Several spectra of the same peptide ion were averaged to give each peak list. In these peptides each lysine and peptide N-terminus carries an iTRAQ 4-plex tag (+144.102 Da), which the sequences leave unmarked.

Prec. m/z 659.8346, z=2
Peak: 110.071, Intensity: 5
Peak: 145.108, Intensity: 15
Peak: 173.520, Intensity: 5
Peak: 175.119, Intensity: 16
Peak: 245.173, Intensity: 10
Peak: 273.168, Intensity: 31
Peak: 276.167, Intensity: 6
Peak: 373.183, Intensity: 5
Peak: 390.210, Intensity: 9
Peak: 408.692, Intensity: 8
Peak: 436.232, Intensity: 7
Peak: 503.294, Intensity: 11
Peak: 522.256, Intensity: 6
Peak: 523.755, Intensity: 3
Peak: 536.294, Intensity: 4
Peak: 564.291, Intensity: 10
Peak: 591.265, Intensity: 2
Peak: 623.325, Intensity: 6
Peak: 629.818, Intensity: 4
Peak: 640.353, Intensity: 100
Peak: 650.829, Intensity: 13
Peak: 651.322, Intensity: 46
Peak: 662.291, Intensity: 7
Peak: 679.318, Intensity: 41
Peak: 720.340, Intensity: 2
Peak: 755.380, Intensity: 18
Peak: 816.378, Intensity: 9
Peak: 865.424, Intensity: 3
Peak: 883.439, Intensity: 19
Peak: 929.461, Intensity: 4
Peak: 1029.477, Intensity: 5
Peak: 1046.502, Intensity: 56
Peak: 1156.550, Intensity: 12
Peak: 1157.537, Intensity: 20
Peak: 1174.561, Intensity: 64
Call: QYQDHLNTR
Certainty: 99%
Modifications: only the fixed ones | Formula: C53[13C]3H87N18[15N]O18 | Theoretical neutral mass: 1317.6547 Da | Matched intensity: 81%
Peak annotations:
m/z 175.119: y1
m/z 276.167: y2
m/z 390.210: y3
m/z 503.294: y4
m/z 640.353: y5
m/z 755.380: y6
m/z 883.439: y7
m/z 1046.502: y8
m/z 523.755: y8++
m/z 273.168: b1
m/z 436.232: b2
m/z 564.291: b3
m/z 679.318: b4
m/z 816.378: b5
m/z 408.692: b5++
m/z 929.461: b6
m/z 522.256: b7++
m/z 373.183: y3-NH3
m/z 623.325: y5-NH3
m/z 865.424: y7-H2O
m/z 1029.477: y8-NH3
m/z 662.291: b4-NH3
m/z 245.173: a1
m/z 536.294: a3
m/z 650.829: prec-H2O++
m/z 651.322: prec-NH3++
m/z 110.071: imm. H
m/z 145.108: tag ion

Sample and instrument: Species: Plasmodium falciparum. These are HCD spectra.